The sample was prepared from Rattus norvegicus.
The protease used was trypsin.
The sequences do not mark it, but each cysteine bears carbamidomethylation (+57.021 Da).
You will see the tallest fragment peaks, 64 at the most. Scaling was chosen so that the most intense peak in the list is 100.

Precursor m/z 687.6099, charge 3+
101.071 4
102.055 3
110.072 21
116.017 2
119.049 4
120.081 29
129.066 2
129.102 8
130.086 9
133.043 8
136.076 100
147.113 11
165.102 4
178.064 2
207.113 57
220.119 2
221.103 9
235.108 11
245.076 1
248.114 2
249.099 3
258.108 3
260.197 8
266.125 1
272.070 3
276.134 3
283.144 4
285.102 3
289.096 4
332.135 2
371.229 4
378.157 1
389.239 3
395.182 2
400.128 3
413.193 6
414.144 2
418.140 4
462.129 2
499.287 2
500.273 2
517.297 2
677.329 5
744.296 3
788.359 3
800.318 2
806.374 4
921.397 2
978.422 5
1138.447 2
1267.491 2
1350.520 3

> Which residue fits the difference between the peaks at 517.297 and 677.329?
That is a gap of 160.032, so it matches cysteine (C) with carbamidomethylation (residue mass 160.031).

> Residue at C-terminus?
K, that is, lysine.

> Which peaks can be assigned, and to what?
{"147.113": "y1", "260.197": "y2", "389.239": "y3", "517.297": "y4", "677.329": "y5", "806.374": "y6", "921.397": "y7", "978.422": "y8", "1138.447": "y9", "1267.491": "y10", "235.108": "b2", "129.102": "y1-H2O", "130.086": "y1-NH3", "371.229": "y3-H2O", "499.287": "y4-H2O", "500.273": "y4-NH3", "788.359": "y6-H2O", "1350.520": "y11-CH4SO", "207.113": "a2", "245.076": "int DE", "258.108": "int QE", "266.125": "int QH", "276.134": "int FQ", "285.102": "int HM(+15.99)", "289.096": "int CQ", "400.128": "int ECQ-H2O", "413.193": "int FQH", "414.144": "int HM(+15.99)E", "418.140": "int ECQ", "462.129": "int ECGD", "101.071": "imm. Q", "102.055": "imm. E", "110.072": "imm. H", "120.081": "imm. F", "133.043": "imm. C(cam)", "136.076": "imm. Y"}

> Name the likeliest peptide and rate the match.
AYFQHM(+15.99)ECGDECQELK
Chance of being right: 0.98
Other contenders: none found